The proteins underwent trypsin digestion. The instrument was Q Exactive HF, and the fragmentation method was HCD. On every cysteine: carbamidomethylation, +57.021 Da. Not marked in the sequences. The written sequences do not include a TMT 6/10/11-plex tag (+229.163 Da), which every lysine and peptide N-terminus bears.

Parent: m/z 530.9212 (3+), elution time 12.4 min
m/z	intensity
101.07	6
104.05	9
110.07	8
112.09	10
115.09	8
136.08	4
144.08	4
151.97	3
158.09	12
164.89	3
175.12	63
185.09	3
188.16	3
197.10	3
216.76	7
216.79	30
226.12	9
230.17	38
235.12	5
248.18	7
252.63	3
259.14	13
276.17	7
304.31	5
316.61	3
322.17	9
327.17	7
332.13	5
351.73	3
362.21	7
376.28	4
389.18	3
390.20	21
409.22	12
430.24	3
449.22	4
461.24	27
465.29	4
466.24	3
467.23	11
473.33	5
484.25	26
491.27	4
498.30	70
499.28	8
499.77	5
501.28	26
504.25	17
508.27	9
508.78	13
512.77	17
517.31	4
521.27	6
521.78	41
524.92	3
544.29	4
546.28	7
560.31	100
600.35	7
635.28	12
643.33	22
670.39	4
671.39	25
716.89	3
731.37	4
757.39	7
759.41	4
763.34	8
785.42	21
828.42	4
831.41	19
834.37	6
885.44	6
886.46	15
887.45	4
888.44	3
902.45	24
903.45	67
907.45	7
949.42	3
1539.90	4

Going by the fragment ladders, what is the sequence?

A precursor at m/z 530.9212 with charge 3+ means a neutral mass of 1589.742 Da.

From the C-terminus, the y series, with water plus one proton (19.018) as its origin:
y1 175.12: +156.10 = R
y3 409.22: +234.10 = maybe A + Y, or F + S, or H + P; order not shown
y4 546.28: +137.06 = H
y5 643.33: +97.05 = P
y7 828.42: +185.09 = maybe A + N, or G + Q; order not shown
Subtracting the last y ion from MH+: 762.33 = a stretch that the mass alone does not identify

With a proton (1.007) as the starting point, the b ladder from the N-terminus reads:
b2 504.25: +503.24 = maybe C(+57.02) + N, after taking off the terminal +229.16; order not shown
b3 635.28: +131.03 = M
b4 763.34: +128.06 = Q
b5 834.37: +71.03 = A

b 834.37 plus y 643.33 differs from the neutral mass plus two protons by 114.06 = N

Sequence with mass gaps: [503.24]MQANPH[234.10]R.

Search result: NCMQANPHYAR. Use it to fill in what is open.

- (+229.16)-NC(+57.02): calculated 503.237, observed 503.24
- YA: calculated 234.100, observed 234.10
The whole peptide comes to 1589.739 Da, against 1589.742 measured.

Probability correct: 0.98
Fragment matches:
immonium Q: 101.07
immonium M: 104.05
immonium H: 110.07
immonium R-NH3: 112.09
immonium Y: 136.08
y1-NH3: 158.09
y1: 175.12
tag ion: 230.17
y5++: 322.17
y3: 409.22
b2: 504.25
parent-H2O+++: 524.92
y4: 546.28
b3: 635.28
y5: 643.33
b4: 763.34
y7: 828.42
b5: 834.37
Looks chimeric with: CAVPQTR/2 at m/z 530.79, with y2 276.17, b2 461.24, y4 501.28, b3 560.31, y5 600.35, y6 671.39, b5 785.42, b6 886.46